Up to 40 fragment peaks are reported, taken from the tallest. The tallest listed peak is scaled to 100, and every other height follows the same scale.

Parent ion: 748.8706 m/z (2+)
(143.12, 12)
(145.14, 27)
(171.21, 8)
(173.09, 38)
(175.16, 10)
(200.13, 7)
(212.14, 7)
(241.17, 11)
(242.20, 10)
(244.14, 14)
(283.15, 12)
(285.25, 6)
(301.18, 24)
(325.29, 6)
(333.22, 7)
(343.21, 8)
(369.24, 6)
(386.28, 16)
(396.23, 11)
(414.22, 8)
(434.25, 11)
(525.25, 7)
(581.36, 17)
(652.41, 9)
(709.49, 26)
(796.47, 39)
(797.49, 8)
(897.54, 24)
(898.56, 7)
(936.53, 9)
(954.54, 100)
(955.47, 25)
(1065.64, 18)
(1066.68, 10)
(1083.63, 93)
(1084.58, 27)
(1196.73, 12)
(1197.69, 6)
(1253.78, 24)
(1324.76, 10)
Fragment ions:
ion	m/z
y(1)	175.16
y(3)	333.22
y(4)	434.25
y(5)	581.36
y(6)	652.41
y(7)	709.49
y(8)	796.47
y(9)	897.54
y(10)	954.54
y(11)	1083.63
y(12)	1196.73
y(13)	1253.78
y(14)	1324.76
b(2)	173.09
b(3)	244.14
b(4)	301.18
b(5)	414.22
y(10)-H2O	936.53
y(11)-H2O	1065.64
b(4)-H2O	283.15
b(5)-H2O	396.23
b(6)-H2O	525.25
a(2)	145.14
a(5)	386.28
y(8)+i	797.49
y(10)+i	955.47
y(11)-H2O+i	1066.68
y(11)+i	1084.58
y(12)+i	1197.69
Possible sequences:
1. TAAGLEGTSGAFTSAR [0.99]
Modified residues: none; Molecular formula: C62H101N19O24; Theoretical neutral mass: 1495.7267 Da; Precursor mass error: -0.0 ppm; Intensity explained: 88%; Backbone bonds with an ion: 13 of 15; Taxon: Fusarium oxysporum; Precursor neutral mass: 1495.727 Da; Order taken from the database: T1-A2, S14-A15

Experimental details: Sample: Fusarium oxysporum f. sp. lycopersici 4287. Sample conditions: strain: 4287; extract: secreted proteins, 3 kDa cutoff concentrate, in-gel trypsin digest. Digestion: trypsin. Source instrument: LTQ Orbitrap Elite. Expect fragment mass errors of up to 0.5 m/z.